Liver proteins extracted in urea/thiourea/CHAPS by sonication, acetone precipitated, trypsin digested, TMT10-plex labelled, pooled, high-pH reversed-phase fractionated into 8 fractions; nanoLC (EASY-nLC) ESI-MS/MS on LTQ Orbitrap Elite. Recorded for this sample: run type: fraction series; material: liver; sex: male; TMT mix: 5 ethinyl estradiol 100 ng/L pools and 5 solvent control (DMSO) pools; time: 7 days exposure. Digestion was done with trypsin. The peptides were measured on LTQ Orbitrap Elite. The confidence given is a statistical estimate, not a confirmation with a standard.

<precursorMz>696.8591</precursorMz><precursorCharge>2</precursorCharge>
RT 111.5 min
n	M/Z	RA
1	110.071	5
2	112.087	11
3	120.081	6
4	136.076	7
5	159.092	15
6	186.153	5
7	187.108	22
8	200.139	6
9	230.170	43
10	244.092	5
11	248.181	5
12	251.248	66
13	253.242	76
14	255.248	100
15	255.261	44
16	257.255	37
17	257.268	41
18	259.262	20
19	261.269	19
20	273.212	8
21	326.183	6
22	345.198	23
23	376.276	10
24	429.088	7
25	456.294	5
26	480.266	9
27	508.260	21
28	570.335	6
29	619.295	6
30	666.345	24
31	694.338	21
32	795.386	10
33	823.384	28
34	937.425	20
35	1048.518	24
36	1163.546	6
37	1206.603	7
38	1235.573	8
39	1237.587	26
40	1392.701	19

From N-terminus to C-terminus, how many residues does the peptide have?
The peptide has 9 residues.

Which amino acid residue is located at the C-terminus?
That is alanine (A).

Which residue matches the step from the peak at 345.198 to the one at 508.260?
The residue matching the gap of 163.062 is tyrosine (Y), residue mass 163.063.

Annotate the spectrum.
* 187.108 = y2 +PA
* 456.294 = y4 +IR
* 570.335 = y5 +N
* 1048.518 = y8 +YWE
* 345.198 = b1 +(tmt)-D
* 508.260 = b2 +Y
* 694.338 = b3 +W
* 823.384 = b4 +E
* 937.425 = b5 +N
* 1206.603 = b7 +IR
* 326.183 = y3-NH3
* 480.266 = a2
* 666.345 = a3
* 795.386 = a4
* 112.087 = immonium R-NH3
* 136.076 = immonium Y
* 159.092 = immonium W
* 230.170 = whole tag

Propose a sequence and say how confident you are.
(tmt)-DYWENIRPA (99%)

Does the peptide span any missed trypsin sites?
No missed sites.

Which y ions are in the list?
y2, y4, y5 and y8.